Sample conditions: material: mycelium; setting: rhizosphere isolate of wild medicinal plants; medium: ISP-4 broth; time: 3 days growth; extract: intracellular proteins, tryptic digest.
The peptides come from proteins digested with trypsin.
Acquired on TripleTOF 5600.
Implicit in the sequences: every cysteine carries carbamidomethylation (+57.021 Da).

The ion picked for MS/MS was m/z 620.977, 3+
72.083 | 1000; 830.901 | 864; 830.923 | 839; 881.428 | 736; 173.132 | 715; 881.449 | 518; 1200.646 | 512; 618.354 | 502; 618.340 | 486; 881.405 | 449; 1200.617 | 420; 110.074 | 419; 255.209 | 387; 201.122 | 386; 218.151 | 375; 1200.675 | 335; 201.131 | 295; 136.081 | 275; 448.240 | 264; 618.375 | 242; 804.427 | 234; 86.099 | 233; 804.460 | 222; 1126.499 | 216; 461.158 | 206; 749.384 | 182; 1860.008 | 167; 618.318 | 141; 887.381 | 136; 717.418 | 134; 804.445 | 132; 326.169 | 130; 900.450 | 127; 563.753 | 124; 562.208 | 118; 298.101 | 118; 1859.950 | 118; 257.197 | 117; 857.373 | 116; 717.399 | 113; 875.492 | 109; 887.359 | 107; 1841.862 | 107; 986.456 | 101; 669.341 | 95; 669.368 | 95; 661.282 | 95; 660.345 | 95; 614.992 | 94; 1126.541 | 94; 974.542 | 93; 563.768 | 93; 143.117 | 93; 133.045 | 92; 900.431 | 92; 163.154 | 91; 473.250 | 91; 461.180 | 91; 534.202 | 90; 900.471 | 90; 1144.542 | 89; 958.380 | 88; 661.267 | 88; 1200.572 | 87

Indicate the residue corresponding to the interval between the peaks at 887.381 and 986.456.
The observed gap, 99.075, agrees with the residue mass of valine (V), 99.068.

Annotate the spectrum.
218.151 [y2], 448.240 [y4], 618.340 [y6], 717.418 [y7], 804.445 [y8], 875.492 [y9], 974.542 [y10], 1200.646 [y12], 669.368 [y13++], 749.384 [y14++], 830.901 [y15++], 881.428 [y16++], 201.122 [b2], 661.282 [b5], 887.381 [b7], 986.456 [b8], 660.345 [y13-H2O++], 1126.499 [b10-H2O], 563.753 [b10-H2O++], 326.169 [int PEV], 461.158 [int YCH], 562.208 [int TYCH], 72.083 [imm. V], 86.099 [imm. L/I], 110.074 [imm. H], 133.045 [imm. C(cam)]

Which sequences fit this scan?
VTYCHPEVASVGITEAK
Probability correct: 99%

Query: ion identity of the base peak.
Peak m/z 72.083 -> imm. V: the immonium ion of valine.

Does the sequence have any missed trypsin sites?
Missed cleavages: none.

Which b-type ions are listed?
b2, b5, b7 and b8.